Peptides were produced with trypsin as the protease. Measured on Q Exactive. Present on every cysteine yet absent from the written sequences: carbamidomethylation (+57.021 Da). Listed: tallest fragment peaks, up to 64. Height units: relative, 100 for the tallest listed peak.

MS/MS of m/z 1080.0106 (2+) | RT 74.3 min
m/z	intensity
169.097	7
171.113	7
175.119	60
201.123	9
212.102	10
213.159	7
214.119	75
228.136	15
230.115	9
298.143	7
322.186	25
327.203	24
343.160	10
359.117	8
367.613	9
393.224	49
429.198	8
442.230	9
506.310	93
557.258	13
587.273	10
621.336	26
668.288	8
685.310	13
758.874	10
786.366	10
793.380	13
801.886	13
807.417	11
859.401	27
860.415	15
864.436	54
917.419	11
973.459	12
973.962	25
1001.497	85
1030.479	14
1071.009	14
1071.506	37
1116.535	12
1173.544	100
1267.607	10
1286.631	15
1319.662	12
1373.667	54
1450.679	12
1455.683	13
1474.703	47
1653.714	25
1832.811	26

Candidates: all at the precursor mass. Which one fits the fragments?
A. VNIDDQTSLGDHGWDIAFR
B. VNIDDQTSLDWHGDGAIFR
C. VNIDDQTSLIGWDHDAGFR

VNIDDQTSLGDHGWDIAFR, choice A. A count of matched b and y ions gives 26 for A, 20 for B and 18 for C.

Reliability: 99%
Peak assignments:
171.113	internal LG
175.119	y1
201.123	internal SL
212.102	internal QT-H2O
214.119	b2
228.136	internal NI
230.115	internal QT
322.186	y2
327.203	b3
343.160	internal NID
359.117	internal DDQ
393.224	y3
442.230	b4
506.310	y4
557.258	b5
587.273	y10(2+)
621.336	y5
668.288	b6-NH3
685.310	b6
786.366	b7
793.380	y14-NH3(2+)
801.886	y14(2+)
807.417	y6
859.401	y15(2+)
864.436	y7
973.459	y17(2+)
973.962	y17(2+) M+1
1001.497	y8
1030.479	y18(2+)
1071.009	prec-H2O(2+)
1071.506	prec-NH3(2+)
1116.535	y9
1173.544	y10
1286.631	y11
1373.667	y12
1474.703	y13
1653.714	b15
1832.811	y16